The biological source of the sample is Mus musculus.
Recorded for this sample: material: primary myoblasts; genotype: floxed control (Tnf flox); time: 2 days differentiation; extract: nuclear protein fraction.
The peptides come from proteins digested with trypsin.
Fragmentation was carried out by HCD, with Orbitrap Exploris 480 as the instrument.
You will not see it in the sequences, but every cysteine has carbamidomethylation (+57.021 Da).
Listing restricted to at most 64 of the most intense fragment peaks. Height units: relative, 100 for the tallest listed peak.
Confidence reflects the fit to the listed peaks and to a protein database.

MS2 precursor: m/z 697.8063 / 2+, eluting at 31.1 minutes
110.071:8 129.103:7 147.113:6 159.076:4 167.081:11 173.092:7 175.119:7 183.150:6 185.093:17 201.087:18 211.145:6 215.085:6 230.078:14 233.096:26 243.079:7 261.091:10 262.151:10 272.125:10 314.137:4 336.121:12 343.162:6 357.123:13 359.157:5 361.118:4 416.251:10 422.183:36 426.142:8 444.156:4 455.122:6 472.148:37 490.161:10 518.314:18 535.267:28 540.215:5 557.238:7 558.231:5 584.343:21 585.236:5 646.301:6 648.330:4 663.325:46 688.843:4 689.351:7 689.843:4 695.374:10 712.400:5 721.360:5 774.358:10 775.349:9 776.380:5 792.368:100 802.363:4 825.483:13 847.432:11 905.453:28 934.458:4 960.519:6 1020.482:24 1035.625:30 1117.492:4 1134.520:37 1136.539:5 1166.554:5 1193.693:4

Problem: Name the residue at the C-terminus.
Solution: Arginine, symbol R.

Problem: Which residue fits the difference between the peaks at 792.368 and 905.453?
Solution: Between the peaks lies a gap of 113.085, matching leucine or isoleucine (L/I), for which the residue mass is 113.084.

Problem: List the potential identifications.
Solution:
  EMNDIEQICSR, 0.99

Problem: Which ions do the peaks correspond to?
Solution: y1 (175.119), y2 (262.151), y3 (422.183), y4 (535.267), y5 (663.325), y6 (792.368), y7 (905.453), y8 (1020.482), y9 (1134.520), b2 (261.091), b4 (490.161), y5-NH3 (646.301), y6-H2O (774.358), y6-NH3 (775.349), y9-NH3 (1117.492), b2-H2O (243.079), b3-H2O (357.123), b4-H2O (472.148), b5-H2O (585.236), a2 (233.096), int(ND) (230.078), int(NDI) (343.162), int(MND) (361.118)
Likely interfering peptide: AEASPIIQPAPATK, charge 2, m/z 697.39; its peaks: y1 (147.113), b2 (201.087), b3 (272.125), b4 (359.157), y4 (416.251), y6 (584.343), y7 (712.400), y8 (825.483), y10 (1035.625), y12 (1193.693)